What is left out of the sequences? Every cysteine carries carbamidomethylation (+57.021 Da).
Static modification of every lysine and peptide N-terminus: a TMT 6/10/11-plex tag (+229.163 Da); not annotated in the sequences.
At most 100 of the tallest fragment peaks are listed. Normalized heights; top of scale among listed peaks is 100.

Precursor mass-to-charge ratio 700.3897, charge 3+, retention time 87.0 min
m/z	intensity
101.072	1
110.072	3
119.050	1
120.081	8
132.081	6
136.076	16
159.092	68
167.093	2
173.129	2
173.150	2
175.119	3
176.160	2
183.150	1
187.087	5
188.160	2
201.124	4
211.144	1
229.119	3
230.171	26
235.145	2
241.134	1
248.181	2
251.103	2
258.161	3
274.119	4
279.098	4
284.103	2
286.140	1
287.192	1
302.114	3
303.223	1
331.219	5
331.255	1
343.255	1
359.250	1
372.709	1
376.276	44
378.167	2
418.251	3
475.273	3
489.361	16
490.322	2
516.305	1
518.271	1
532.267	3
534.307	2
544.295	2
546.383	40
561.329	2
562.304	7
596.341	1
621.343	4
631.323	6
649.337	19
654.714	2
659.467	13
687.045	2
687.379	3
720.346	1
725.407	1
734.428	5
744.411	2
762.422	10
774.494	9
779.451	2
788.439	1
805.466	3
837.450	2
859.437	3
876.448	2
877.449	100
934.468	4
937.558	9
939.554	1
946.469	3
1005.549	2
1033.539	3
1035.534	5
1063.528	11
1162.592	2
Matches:
- TSGSSLDWVYDLGIK (confidence 99%)
Chemical formula: C90[13C]8H153N19[15N]2O29; Matched intensity: 83%; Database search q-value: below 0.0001; Protein: Mast cell carboxypeptidase A (Cpa3, P15089); Precursor neutral mass: 2098.147 Da
Marked peaks: 136.076: imm(Y) | 159.092: imm(W) | 173.129: SL-CO internal | 201.124: SL internal | 229.119: LD internal | 230.171: whole tag | 251.103: YD-CO internal | 274.119: DW-CO internal | 279.098: YD internal | 286.140: DLG internal | 302.114: DW internal | 303.223: a1 | 331.219: b1 | 359.250: y1-NH3 | 376.276: y1 | 378.167: VYD internal | 418.251: b2 | 475.273: b3 | 489.361: y2 | 534.307: a4 | 544.295: b4-H2O | 546.383: y3 | 562.304: b4 | 621.343: a5 | 631.323: b5-H2O | 649.337: b5 | 659.467: y4 | 734.428: a6 | 744.411: b6-H2O | 762.422: b6 | 774.494: y5 | 859.437: b7-H2O | 877.449: b7 | 937.558: y6 | 1035.534: a8 | 1063.528: b8 | 1162.592: b9

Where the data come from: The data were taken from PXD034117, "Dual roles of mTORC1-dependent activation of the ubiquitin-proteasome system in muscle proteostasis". The sample originates from Mus musculus. Experimental condition: material: skeletal muscle. The protein sample was treated with trypsin for digestion. What were the spectra measured on? Q Exactive HF.